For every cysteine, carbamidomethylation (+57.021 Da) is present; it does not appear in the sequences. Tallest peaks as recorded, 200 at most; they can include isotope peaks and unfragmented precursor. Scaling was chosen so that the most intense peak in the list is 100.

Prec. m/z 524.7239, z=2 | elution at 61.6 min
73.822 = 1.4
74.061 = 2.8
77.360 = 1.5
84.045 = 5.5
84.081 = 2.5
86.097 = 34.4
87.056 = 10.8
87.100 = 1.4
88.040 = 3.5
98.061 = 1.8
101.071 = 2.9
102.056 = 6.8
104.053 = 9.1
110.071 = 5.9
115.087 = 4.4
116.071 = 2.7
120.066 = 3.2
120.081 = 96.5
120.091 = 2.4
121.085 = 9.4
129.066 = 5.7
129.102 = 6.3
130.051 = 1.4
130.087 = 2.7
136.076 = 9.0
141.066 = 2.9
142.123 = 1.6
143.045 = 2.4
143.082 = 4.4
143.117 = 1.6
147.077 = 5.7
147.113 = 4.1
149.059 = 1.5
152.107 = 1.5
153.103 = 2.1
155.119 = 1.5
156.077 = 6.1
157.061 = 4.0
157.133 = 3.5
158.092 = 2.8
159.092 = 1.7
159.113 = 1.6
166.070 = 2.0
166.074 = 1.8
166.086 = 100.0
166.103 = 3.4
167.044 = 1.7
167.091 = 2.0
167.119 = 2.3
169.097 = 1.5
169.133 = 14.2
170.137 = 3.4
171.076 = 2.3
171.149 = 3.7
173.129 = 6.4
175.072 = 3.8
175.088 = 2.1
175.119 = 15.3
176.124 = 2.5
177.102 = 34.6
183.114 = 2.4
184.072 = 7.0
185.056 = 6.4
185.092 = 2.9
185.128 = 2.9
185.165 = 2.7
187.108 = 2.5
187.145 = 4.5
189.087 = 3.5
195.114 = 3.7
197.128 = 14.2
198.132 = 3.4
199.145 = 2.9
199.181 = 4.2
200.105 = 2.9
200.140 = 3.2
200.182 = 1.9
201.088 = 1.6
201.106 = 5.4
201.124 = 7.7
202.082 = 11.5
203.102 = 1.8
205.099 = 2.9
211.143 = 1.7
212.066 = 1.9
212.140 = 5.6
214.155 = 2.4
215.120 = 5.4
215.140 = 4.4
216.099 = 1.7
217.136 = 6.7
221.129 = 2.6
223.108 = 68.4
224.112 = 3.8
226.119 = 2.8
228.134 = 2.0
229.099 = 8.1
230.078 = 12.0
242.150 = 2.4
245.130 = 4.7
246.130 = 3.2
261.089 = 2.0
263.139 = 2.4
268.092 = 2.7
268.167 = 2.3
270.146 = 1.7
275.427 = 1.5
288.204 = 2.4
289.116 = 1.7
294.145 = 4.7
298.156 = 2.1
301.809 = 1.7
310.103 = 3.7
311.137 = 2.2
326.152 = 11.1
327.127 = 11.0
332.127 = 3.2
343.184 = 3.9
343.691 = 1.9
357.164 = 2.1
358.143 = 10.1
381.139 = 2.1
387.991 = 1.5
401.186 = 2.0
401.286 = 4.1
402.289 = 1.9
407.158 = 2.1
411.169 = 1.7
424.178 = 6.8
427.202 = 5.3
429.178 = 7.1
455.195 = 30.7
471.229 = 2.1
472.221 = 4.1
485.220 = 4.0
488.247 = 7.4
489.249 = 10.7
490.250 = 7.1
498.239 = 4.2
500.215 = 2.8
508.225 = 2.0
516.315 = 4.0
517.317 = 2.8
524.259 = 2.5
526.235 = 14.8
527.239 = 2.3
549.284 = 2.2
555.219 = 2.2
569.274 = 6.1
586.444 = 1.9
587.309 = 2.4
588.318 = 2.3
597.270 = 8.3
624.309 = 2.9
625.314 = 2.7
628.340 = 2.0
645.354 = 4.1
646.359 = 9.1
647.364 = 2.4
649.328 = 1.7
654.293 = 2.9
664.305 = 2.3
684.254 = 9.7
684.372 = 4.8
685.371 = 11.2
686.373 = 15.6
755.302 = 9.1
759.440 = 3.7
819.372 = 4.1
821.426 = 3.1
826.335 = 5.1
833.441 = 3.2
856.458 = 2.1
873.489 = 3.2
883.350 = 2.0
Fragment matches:
166.086,y1 +F
223.108,y2 +G
294.145,y3 +A
819.372,y8
230.078,b2 +ND
327.127,b3 +P
424.178,b4 +P
555.219,b5 +M
684.254,b6 +E
755.302,b7 +A
826.335,b8 +A
883.350,b9 +G
205.099,y2-H2O
212.066,b2-H2O
310.103,b3-NH3
407.158,b4-NH3
87.056,a1
202.082,a2
101.071,int(AG-CO)
115.087,int(AA-CO)
129.066,int(AG)
143.082,int(AA)
167.119,int(PP-CO)
195.114,int(PP)
200.105,int(AAG)
201.088,int(EA)
201.106,int(PM-CO)
229.099,int(PM)
261.089,int(ME)
326.152,int(PPM)
332.127,int(MEA)
358.143,int(PME)
429.178,int(PMEA)
455.195,int(PPME)
500.215,int(PMEAA)
526.235,int(PPMEA)
597.270,int(PPMEAA)
84.045,imm. E-H2O
88.040,imm. D
102.056,imm. E
104.053,imm. M
120.081,imm. F
121.085,imm. F M+1
167.091,y1 M+1
224.112,y2 M+1
527.239,int(PPMEA) M+1
Best match: NDPPMEAAGF
Confidence: 99%
Molecular formula: C45H65N11O16S
Precursor mass error: +0.1 ppm
Explained intensity: 50%
Bond coverage: 8 of 9
Measured neutral mass: 1047.433 Da
Termini: one end was not made by the enzyme
Stretches of unproven order: N1-D2

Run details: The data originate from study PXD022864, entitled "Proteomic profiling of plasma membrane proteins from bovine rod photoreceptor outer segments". The study covers Bos taurus and Mus musculus. Sample details: material: retina serial section; section number: 3. The proteins had been digested by trypsin. Spectra were recorded on Q Exactive HF using HCD fragmentation.